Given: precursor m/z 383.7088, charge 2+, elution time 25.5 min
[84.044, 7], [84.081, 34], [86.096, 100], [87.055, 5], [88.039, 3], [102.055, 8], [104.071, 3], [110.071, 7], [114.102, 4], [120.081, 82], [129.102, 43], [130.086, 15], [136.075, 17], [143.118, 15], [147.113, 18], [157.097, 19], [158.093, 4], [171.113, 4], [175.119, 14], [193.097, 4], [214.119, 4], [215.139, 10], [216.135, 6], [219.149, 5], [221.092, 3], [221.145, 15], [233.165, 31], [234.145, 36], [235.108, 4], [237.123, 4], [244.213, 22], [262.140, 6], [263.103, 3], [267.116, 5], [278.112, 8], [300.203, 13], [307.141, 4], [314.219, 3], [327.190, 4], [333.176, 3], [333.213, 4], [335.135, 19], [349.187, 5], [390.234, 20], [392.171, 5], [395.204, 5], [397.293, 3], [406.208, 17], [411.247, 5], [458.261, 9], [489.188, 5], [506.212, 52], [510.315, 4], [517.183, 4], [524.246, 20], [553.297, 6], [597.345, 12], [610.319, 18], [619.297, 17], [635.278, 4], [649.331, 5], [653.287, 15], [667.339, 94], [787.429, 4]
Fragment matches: 147.113: y1 +K, 234.145: y2 +S, 333.213: y3 +V, 390.234: y4 +G, 553.297: y5 +Y, 610.319: y6 +G, 667.339: y7 +G, 157.097: b2 +VG, 214.119: b3 +G, 130.086: y1-17, 216.135: y2-18, 649.331: y7-18, 129.102: a2, 278.112: int(GGY), 335.135: int(GGYG), 84.081: imm(K-17), 136.075: imm(Y)
Candidates:
#1 VGGYGVSK - 99%
PTMs: none
Monoisotopic mass: 765.4021 Da
Precursor error: +1.2 ppm
Intensity explained: 39%
Protein: Filopodin, putative (EHI_167130, C4LYB3)
Position in protein: 1438-1445
Measured neutral mass: 765.403 Da

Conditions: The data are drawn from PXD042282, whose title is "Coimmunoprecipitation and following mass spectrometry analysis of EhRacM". Sample source (organism): Entamoeba histolytica HM-1:IMSS. Digestion enzyme: trypsin. Spectra were acquired on Orbitrap Fusion Lumos.